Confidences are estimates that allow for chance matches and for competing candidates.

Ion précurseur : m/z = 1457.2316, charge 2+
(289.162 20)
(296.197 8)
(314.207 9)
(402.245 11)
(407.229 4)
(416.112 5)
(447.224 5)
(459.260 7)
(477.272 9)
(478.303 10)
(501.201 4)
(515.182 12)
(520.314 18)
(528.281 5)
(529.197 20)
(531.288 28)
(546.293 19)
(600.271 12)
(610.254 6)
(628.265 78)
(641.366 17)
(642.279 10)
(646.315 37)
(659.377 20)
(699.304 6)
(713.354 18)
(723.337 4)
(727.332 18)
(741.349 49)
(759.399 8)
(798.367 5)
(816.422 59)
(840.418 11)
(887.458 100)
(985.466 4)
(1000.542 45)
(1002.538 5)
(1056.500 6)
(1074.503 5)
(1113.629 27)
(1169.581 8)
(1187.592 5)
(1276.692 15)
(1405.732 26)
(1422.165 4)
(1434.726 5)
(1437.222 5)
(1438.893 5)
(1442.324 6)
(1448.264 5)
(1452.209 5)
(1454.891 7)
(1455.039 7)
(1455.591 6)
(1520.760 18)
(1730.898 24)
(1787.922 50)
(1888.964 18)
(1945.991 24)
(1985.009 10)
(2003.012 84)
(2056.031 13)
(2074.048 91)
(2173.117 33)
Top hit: IVTYC[Trioxidation]LVAGGTGPLDEYLIAGIDEINR (confidence 0.90)
PTMs: trioxidation on C5; Mass error: +0.3 ppm; Explained intensity: 81%; Backbone bonds with an ion: 22 of 26; Protein match: C-phycocyanin alpha subunit (cpcA, Q54715); Residues: 94-120; Neutral mass: 2912.449 Da; Order not fixed by the main ion series: I1-T3, P13-L14, N26-R27
Peak identities: y2+ 289.162; b3-H2O+ 296.197; b3+ 314.207; y3+ 402.245; internal-TYC[Trioxidation] 416.112; b4-H2O+ 459.260; b4+ 477.272; internal-VTYC[Trioxidation] 515.182; internal-TYC[Trioxidation]L 529.197; y4+ 531.288; a5+ 600.271; b5-H2O+ 610.254; b5+ 628.265; y5+ 646.315; a6+ 713.354; b6-H2O+ 723.337; b6+ 741.349; y6+ 759.399; y7+ 816.422; b7+ 840.418; y8+ 887.458; y9+ 1000.542; y10+ 1113.629; y11+ 1276.692; y12+ 1405.732; y13+ 1520.760; y15+ 1730.898; y16+ 1787.922; y17+ 1888.964; y18+ 1945.991; y19-H2O+ 1985.009; y19+ 2003.012; y20-H2O+ 2056.031; y20+ 2074.048; y21+ 2173.117

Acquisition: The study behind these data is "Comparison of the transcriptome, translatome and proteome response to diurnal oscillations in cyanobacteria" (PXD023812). The sample comes from Synechocystis sp. PCC 6803 substr. GT-I. Recorded for this sample: strain: PCC 6803 substrain GT-I; material: cells; medium: BG-11; setting: turbidostat photobioreactor, artificial day-night light regime, 7% CO2. The peptides result from digestion with trypsin. Acquired on Q Exactive HF with HCD.